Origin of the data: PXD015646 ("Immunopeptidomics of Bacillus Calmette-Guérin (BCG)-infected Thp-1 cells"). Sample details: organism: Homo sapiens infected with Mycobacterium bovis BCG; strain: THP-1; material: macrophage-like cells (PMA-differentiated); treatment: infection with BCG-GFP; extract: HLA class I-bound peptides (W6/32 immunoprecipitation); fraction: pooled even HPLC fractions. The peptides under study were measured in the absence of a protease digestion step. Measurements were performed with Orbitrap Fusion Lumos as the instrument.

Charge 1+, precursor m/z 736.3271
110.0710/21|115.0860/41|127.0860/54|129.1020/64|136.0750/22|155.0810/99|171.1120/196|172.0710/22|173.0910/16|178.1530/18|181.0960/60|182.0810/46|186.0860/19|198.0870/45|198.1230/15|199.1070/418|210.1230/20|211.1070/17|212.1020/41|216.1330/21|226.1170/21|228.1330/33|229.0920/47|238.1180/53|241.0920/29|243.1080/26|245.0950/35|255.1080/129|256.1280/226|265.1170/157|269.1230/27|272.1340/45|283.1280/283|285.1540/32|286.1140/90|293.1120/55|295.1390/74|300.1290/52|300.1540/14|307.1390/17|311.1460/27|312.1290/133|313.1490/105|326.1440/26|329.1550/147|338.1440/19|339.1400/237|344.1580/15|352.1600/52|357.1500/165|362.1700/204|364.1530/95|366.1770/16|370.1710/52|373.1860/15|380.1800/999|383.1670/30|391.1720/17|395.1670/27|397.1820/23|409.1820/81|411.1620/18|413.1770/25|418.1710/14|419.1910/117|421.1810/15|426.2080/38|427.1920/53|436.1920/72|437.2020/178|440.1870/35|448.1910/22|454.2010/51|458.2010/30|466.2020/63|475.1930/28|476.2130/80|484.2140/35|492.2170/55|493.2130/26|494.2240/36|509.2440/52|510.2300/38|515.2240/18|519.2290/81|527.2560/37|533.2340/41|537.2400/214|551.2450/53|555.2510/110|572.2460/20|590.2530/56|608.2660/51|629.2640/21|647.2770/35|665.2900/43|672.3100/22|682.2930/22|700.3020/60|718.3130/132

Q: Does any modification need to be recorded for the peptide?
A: The answer is no.

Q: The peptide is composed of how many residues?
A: Number of residues: 9.

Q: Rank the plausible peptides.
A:
  AGGGGGPTY [confident]

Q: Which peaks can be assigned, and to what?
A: 127.0860 is int. GP-CO | 136.0750 is imm(Y) | 155.0810 is int. GP | 171.1120 is int. PT-CO | 172.0710 is int. GGG | 181.0960 is int. PT-H2O | 182.0810 is y1+ | 186.0860 is b3+ | 199.1070 is int. PT | 212.1020 is int. GGP | 229.0920 is int. GGGG | 238.1180 is int. GPT-H2O | 243.1080 is b4+ | 256.1280 is int. GPT | 265.1170 is y2-H2O+ | 269.1230 is int. GGGP | 272.1340 is a5+ | 283.1280 is y2+ | 300.1290 is b5+ | 313.1490 is int. GGPT | 329.1550 is a6+ | 339.1400 is b6-H2O+ | 357.1500 is b6+ | 362.1700 is y3-H2O+ | 380.1800 is y3+ | 419.1910 is y4-H2O+ | 426.2080 is a7+ | 436.1920 is b7-H2O+ | 437.2020 is y4+ | 454.2010 is b7+ | 476.2130 is y5-H2O+ | 494.2240 is y5+ | 527.2560 is a8+ | 533.2340 is y6-H2O+ | 537.2400 is b8-H2O+ | 551.2450 is y6+ | 555.2510 is b8+ | 590.2530 is y7-H2O+ | 608.2660 is y7+ | 647.2770 is y8-H2O+ | 665.2900 is y8+ | 718.3130 is precursor-H2O+

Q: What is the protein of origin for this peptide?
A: Serrate RNA effector molecule homolog (SRRT, Q9BXP5, Homo sapiens), residues 101 to 109.

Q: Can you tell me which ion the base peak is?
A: Peak m/z 380.1800 -> y3+: the last 3 residues (PTY), charge 1+.

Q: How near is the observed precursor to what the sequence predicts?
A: The deviation from the calculated m/z of 736.3260 is +1.4 ppm.